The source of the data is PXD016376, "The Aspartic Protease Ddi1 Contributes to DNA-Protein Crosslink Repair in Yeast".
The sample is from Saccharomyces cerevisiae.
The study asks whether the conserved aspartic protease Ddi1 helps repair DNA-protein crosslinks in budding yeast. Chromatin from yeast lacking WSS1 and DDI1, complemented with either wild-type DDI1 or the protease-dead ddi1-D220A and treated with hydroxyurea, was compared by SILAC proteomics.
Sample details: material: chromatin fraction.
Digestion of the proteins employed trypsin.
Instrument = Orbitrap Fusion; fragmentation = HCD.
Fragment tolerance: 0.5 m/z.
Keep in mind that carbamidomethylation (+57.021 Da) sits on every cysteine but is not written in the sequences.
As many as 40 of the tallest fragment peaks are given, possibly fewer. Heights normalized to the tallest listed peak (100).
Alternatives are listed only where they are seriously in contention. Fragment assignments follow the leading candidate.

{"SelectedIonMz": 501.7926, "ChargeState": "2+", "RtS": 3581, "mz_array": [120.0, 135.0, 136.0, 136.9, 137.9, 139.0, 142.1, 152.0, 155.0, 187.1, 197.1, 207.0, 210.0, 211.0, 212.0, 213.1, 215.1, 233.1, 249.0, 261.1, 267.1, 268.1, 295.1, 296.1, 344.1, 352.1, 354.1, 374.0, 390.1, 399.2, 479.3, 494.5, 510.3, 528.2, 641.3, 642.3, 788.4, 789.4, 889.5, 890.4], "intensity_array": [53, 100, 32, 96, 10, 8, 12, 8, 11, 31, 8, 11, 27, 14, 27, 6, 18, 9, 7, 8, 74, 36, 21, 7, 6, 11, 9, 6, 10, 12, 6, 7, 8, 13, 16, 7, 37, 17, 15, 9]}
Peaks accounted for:
155.0: y1 +K[+8.0142]
399.2: y3 +ML
528.2: y4 +E
641.3: y5 +I
788.4: y6 +F
889.5: y7 +T
215.1: b2 +LT
510.3: y4-18
197.1: b2-18
344.1: b3-18
187.1: a2
120.0: Imm-F
642.3: y5 M+1
789.4: y6 M+1
890.4: y7 M+1
Sequence: LTFIEMLK[+8.0142]
P(correct): 0.99
Mods: a heavy SILAC label on K8
Formula: C41[13C]6H79N7[15N]2O12S
Monoisotopic mass: 1001.5711 Da
Backbone bonds with an ion: 6 of 7
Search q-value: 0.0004
Taxon: Saccharomyces cerevisiae
Precursor neutral mass: 1001.571 Da